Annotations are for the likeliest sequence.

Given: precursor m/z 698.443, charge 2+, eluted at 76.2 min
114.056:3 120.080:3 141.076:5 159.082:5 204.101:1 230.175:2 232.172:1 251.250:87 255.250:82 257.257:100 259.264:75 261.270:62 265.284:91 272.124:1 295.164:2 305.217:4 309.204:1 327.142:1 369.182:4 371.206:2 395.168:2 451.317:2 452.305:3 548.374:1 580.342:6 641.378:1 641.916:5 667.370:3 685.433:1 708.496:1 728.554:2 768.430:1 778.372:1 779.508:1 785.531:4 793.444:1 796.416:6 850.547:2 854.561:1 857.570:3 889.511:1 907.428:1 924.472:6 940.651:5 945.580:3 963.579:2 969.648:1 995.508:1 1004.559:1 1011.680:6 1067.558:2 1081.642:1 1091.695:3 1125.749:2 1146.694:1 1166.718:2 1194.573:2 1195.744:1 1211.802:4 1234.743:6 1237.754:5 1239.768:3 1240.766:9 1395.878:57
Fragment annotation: b1 114.056 | b3 272.124 | cleaved tag 305.217 | y1 451.317 | y7^2+ 641.916 | y3 940.651 | b7 945.580 | y4 1011.680 | y6 1211.802 | prec 1395.878
Hits:
* [Acetyl]-AASLAGK[TMTpro]K[TMTpro]: 0.90
Mods: acetylation on the N-terminus, a TMTpro tag on K7 and a TMTpro tag on K8
Formula: C50[13C]14H112N12[15N]4O17
Calculated monoisotopic mass: 1394.8742 Da
Share of listed intensity explained: 13%
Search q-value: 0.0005
Neutral mass: 1394.871 Da
Residues whose order the peaks leave open: G6-K7

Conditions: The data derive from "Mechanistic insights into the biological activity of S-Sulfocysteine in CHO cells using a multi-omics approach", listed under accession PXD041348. The biological source of the sample is Cricetulus griseus. Sample conditions: run type: fraction series; strain: CHO-K1 GS; material: cells; extract: tryptic peptides, high pH reversed-phase fraction; fraction: fraction 3. The digest was prepared with trypsin. Mass spectrometer: timsTOF Pro.